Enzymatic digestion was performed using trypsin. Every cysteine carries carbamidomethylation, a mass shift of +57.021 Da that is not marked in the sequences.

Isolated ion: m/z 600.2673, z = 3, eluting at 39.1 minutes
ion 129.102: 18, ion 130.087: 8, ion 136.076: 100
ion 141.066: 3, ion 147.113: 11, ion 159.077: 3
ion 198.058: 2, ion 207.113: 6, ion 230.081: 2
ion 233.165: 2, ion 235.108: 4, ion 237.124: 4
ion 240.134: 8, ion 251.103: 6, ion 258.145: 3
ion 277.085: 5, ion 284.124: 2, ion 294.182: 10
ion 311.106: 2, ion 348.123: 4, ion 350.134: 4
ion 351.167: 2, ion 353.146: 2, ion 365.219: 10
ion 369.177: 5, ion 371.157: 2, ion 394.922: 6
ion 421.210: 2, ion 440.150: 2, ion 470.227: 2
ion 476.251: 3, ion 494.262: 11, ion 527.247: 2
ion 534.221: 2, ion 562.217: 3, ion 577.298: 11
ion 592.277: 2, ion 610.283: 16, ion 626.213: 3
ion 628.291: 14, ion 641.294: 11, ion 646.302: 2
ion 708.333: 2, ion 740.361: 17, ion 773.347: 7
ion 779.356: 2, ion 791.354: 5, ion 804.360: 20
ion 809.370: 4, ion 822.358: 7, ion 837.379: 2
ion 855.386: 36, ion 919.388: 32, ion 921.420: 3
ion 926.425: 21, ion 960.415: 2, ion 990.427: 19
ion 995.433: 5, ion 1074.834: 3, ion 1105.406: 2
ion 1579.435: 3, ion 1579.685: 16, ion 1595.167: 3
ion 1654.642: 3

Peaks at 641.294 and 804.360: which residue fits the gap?
The match is tyrosine (Y): gap 163.066, residue mass 163.063.

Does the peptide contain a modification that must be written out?
Yep: oxidation on M11.

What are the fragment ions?
129.10: y1-18
130.09: y1-17
136.08: immonium Y
141.07: int TG-18
147.11: y1
159.08: int TG
207.11: int YA-28
235.11: int YA
240.13: b2-18
258.15: b2
277.09: int M(ox)E
294.18: y2
311.11: int YM(ox)
348.12: int M(ox)EA
350.13: int YAD
365.22: y3
369.18: b3-18
440.15: int YM(ox)E
470.23: b4-18
476.25: y4-18
494.26: y4
527.25: b5-18
577.30: y5-64
628.29: b6-18
641.29: y5
646.30: b6
740.36: y6-64
791.35: b7-18
804.36: y6
809.37: b7
855.39: y7-64
919.39: y7
926.43: y8-64
990.43: y8
995.43: b9

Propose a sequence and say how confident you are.
EKETGTYADYM(ox)EAFK
Confidence: 0.99

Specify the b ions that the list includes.
b2, b6, b7 and b9.

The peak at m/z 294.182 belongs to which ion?
The signal at m/z 294.182 is annotated y2: the last 2 residues (FK), charge 1+.

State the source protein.
Myosin light chain (Q9Y1U7), residues 79 to 93 (not unique: other genes encoding it, 1).